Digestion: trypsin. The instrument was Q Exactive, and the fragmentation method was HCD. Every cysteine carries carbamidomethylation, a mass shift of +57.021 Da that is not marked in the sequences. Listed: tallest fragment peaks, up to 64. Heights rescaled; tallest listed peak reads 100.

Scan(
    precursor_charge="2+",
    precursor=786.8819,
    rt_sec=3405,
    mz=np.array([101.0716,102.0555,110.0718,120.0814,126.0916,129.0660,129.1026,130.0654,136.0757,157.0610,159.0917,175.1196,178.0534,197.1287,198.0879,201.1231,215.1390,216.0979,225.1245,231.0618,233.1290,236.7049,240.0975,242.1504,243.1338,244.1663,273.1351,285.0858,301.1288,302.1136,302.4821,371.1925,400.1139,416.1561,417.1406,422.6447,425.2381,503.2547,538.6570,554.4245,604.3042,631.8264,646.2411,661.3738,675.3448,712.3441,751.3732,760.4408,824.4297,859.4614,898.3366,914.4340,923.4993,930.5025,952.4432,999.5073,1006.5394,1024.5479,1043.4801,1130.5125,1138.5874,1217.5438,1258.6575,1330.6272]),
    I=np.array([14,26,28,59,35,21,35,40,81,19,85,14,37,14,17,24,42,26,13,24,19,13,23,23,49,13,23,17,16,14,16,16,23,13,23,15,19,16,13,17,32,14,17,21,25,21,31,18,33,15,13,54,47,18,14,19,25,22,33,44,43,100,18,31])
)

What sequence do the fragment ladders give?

The precursor ion (m/z 786.8819, charge 2+) has a neutral mass of 1571.749 Da.

In the y series, reading runs from the C-terminus and begins at water plus a proton (19.018):
y1 175.1196: +156.1018 = R
y ion 503.2547: +328.1351 = a gap (residues unknown)
y ion 604.3042: +101.0495 = T
y ion 751.3732: +147.0690 = F
y ion 914.4340: +163.0608 = Y
y ion 1043.4801: +129.0461 = E
y ion 1130.5125: +87.0324 = S
y ion 1217.5438: +87.0313 = S
y ion 1330.6272: +113.0834 = L/I
Mass difference, last y ion to MH+: 242.13 = tentatively E + L/I, or K + N, order unknown

That gives <gap 242.13>LSSEYFT<gap 328.1351>R; these steps do not settle the rest. L is written for L/I.

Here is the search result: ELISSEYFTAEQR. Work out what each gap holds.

The gap of 242.13 is EL, calculated 242.127.
The gap of 328.1351 is AEQ, calculated 328.138.
Its calculated mass is 1571.747 Da, and the precursor gives 1571.749.

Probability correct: 0.99
Fragment ions:
ion	m/z
imm(Q)	101.0716
a1	102.0555
imm(F)	120.0814
imm(Y)	136.0757
y1	175.1196
a2	215.1390
b2-H2O	225.1245
b2	243.1338
b4-H2O	425.2381
y4	503.2547
y5	604.3042
y6	751.3732
y7	914.4340
y8	1043.4801
y9	1130.5125
y10	1217.5438
y11	1330.6272